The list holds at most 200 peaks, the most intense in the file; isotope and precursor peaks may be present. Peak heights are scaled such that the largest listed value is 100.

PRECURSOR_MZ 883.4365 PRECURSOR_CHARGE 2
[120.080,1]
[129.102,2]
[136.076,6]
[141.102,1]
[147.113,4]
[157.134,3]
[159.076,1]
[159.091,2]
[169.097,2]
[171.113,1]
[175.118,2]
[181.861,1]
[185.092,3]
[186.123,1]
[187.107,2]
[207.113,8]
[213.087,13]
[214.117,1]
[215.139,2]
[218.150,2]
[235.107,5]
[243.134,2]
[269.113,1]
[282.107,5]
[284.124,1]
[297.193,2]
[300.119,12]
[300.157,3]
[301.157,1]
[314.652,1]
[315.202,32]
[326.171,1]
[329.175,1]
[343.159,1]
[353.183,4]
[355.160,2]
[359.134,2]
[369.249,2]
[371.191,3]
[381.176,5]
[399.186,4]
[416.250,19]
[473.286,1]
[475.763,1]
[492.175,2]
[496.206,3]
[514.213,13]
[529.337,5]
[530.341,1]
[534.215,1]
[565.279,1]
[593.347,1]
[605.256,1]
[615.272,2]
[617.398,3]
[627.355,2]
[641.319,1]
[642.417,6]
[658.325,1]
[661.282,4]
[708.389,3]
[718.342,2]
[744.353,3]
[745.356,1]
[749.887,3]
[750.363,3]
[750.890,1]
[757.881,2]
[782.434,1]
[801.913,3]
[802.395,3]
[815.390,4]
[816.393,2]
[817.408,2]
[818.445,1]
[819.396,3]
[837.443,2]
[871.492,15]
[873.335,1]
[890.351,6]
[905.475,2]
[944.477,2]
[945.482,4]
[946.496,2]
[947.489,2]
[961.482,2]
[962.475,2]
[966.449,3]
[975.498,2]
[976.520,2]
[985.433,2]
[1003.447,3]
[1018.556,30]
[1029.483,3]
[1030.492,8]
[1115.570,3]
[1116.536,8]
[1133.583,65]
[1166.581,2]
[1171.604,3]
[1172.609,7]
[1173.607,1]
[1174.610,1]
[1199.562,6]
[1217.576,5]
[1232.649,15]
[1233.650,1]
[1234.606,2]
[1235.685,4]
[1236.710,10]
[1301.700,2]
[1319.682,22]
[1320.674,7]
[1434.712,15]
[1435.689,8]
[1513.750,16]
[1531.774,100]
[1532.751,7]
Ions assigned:
- 120.080: Imm-F
- 129.102: y1-18
- 136.076: Imm-Y
- 141.102: int. AP-28
- 147.113: y1
- 169.097: int. AP
- 185.092: int. PD-28
- 187.107: int. SV
- 207.113: a2
- 213.087: int. PD
- 215.139: int. LT
- 218.150: y2
- 235.107: b2
- 282.107: int. PDS-18
- 284.124: int. APD
- 297.193: y3-18
- 300.119: int. PDS
- 315.202: y3
- 343.159: int. NDL
- 399.186: int. PDSV
- 416.250: y4
- 492.175: int. DFND
- 514.213: int. PDSVD
- 529.337: y5
- 530.341: y5 13C
- 534.215: b5
- 615.272: b6-18
- 642.417: y6
- 661.282: int. PDSVDF
- 871.492: y8
- 1018.556: y9
- 1115.570: y10-18
- 1133.583: y10
- 1232.649: y11
- 1233.650: y11 13C
- 1319.682: y12
- 1320.674: y12 13C
- 1434.712: y13
- 1513.750: y14-18
- 1531.774: y14
Possible identities:
- YAPDSVDFNDLLTPAK | 99%
Monoisotopic mass: 1764.8570 Da
Error: +0.8 ppm
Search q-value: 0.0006
Neutral mass: 1764.858 Da
Order not shown by the fragments: Y1-A2, N9-D10

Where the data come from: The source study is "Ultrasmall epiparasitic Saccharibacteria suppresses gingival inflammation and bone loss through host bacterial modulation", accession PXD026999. Sample from Schaalia odontolytica. Recorded for this sample: material: cell wall; medium: brain heart infusion (BHI) broth; time: 24 h growth; extract: mutanolysin-released cell wall proteins. Protease: trypsin. MS used: Orbitrap Fusion.